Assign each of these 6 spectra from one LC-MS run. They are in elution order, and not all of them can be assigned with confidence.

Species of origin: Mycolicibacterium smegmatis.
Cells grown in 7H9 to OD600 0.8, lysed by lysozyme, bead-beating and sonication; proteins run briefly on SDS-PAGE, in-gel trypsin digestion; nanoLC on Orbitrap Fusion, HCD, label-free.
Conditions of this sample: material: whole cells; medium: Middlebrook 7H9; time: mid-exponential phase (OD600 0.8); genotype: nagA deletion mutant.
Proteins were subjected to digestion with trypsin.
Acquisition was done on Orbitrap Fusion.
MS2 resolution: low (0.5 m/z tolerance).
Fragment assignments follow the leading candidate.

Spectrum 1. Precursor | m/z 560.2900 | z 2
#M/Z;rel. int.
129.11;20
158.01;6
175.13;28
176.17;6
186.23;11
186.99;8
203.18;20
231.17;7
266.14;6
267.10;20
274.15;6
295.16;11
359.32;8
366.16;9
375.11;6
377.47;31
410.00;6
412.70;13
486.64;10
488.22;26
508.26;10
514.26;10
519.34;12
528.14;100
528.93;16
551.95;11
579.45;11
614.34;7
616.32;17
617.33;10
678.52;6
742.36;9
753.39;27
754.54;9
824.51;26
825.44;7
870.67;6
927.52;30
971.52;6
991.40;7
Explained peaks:
* 175.13 = y1
* 508.26 = y3
* 579.45 = y4
* 678.52 = y5
* 991.40 = y8
* 186.23 = b2
* 927.52 = b8-H2O
Possible peptides: {"KGQQVAWM[Oxidation]R": "very high, 99%"}
Theoretical neutral mass: 1118.5655 Da
Error: -0.0 ppm
Order not fixed by the main ion series: W7-M8

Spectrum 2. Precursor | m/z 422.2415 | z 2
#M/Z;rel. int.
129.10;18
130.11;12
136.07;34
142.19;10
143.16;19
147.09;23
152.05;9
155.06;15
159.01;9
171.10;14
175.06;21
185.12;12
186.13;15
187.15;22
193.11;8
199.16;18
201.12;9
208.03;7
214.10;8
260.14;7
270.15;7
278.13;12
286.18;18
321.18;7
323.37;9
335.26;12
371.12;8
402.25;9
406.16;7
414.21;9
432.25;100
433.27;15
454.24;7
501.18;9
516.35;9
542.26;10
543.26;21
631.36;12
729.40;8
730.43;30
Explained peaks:
* 147.09 = y1
* 278.13 = y2
* 335.26 = y3
* 432.25 = y4
* 730.43 = y7
* 171.10 = b2
* 129.10 = y1-H2O
* 260.14 = y2-H2O
* 543.26 = y5-NH3
* 143.16 = a2
* 433.27 = y4 isotope
Possible peptides: {"LGLQPGMK": "very high, 99%"}
Theoretical neutral mass: 842.4684 Da
Error: +0.0 ppm
Order not fixed by the main ion series: L3-Q4

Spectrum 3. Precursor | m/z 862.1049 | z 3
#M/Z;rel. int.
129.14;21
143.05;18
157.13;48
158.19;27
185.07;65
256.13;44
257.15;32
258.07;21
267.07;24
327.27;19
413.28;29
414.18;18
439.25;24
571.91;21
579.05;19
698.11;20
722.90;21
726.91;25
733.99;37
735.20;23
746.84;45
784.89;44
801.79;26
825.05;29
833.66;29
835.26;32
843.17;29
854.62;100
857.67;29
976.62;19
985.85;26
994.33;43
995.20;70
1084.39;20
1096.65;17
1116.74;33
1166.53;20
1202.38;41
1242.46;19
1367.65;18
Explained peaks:
* 413.28 = y3
* 185.07 = b2
* 256.13 = b3
* 129.14 = y1-H2O
* 157.13 = a2
* 327.27 = a4
Possible peptides: {"LAAVEDPAEREALHEQLAVEHEK": "low, 60%"}

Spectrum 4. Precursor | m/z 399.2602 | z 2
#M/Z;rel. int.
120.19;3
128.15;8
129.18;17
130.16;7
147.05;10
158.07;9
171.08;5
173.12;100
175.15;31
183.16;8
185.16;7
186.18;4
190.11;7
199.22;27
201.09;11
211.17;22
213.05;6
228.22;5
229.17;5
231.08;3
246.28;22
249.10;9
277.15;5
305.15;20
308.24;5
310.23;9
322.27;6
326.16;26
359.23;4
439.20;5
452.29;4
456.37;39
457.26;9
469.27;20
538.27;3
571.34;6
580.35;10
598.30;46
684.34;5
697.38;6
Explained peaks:
* 147.05 = y1
* 246.28 = y2
* 359.23 = y3
* 456.37 = y4
* 571.34 = y5
* 684.34 = y6
* 439.20 = b4
* 129.18 = y1-H2O
* 228.22 = y2-H2O
* 199.22 = a2
* 457.26 = y4 isotope
Possible peptides: {"IIDPLVK": "very high, 99%"}
Theoretical neutral mass: 796.5058 Da
Error: +0.0 ppm
Order not fixed by the main ion series: none

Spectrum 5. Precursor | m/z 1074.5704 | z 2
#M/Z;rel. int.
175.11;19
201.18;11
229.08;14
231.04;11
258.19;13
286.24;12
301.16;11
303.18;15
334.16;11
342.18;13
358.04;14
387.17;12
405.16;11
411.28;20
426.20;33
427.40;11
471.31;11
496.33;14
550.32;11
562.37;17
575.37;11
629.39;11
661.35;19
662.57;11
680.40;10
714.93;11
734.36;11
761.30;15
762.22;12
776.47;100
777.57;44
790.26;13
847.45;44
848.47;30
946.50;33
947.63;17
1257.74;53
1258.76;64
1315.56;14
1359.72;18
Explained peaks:
* 175.11 = y1
* 426.20 = y4
* 776.47 = y8
* 847.45 = y9
* 946.50 = y10
* 1257.74 = y13
* 629.39 = y13++
* 229.08 = b2
* 342.18 = b3
* 790.26 = b7
* 496.33 = b5-H2O
* 201.18 = a2
* 661.35 = b6 or y7-H2O
* 777.57 = y8 isotope
* 848.47 = y9 isotope
* 947.63 = y10 isotope
Possible peptides: {"EVLDGFETPTLVAPPGVPGPR": "very high, 99%"}
Theoretical neutral mass: 2147.1263 Da
Error: -0.0 ppm
Order not fixed by the main ion series: E1-V2, D4-E7, P9-L11, P14-V17, P18-P20

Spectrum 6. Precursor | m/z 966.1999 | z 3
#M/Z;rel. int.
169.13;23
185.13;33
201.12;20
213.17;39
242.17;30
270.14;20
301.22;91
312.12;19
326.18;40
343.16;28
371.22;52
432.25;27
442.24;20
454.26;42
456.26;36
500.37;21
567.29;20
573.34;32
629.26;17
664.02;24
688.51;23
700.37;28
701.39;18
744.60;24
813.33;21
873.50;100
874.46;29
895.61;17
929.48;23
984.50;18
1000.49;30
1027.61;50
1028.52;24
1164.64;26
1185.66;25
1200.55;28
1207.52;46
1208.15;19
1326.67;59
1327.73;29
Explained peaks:
* 688.51 = y6
* 1027.61 = y9
* 1164.64 = y10
* 744.60 = y13++
* 1207.52 = y22++
* 185.13 = b2
* 371.22 = b4
* 984.50 = b19++
* 573.34 = y5-H2O
* 343.16 = a4
* 1028.52 = y9 isotope
Possible peptides: {"LAEGIPVDGMEALLPLLHPIEPTTLTR": "high, 90%"}
Theoretical neutral mass: 2895.5780 Da
Error: -0.0 ppm
Order not fixed by the main ion series: L1-A2, E3-G4, P6-L14, P15-L17, I20-E21, P22-R27